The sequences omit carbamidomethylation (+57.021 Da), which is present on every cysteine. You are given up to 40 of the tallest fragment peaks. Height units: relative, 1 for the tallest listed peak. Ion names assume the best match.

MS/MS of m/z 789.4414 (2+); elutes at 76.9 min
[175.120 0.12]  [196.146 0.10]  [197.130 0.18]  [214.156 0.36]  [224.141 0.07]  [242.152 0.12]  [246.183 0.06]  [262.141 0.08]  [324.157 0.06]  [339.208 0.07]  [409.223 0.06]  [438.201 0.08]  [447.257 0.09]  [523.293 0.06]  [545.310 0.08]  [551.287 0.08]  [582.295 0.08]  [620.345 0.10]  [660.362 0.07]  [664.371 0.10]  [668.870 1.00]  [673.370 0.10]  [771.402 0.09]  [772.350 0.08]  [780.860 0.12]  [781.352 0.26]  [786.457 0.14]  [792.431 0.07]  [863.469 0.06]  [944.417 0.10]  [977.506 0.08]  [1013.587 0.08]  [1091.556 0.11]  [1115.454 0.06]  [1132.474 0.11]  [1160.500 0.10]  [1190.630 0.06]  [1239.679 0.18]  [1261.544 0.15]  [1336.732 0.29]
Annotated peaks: 246.183 is y2 +VK | 545.310 is y5 +ANN | 673.370 is y6 +Q | 786.457 is y7 +I | 1013.587 is y9 +NI | 1239.679 is y11 +PE | 620.345 is y11(2+) | 1336.732 is y12 +P | 668.870 is y12(2+) | 242.152 is b2 +QL | 339.208 is b3 +P | 792.431 is b7 | 660.362 is y12-NH3(2+) | 224.141 is b2-H2O | 214.156 is a2 | 324.157 is int PPE | 438.201 is int PPEN | 551.287 is int PPENI | 664.371 is int PPENII
Match: QLPPENIIQANNVK
Reliability: firm
Competing matches: n/a
PTMs: none
Precursor error: +6.9 ppm
Bonds covered: 7 of 13
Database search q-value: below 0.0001
Stretches of unproven order: Q1-L2, P4-E5, N6-I7, A10-N12, V13-K14

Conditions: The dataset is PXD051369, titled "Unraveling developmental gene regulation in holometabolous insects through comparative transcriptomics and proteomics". The sample derives from Bombyx mori. The sample: material: whole animal; time: egg, freshly laid (white); stage: egg. Digestion: trypsin. Fragmentation was carried out by HCD, with Orbitrap Exploris 480 as the instrument.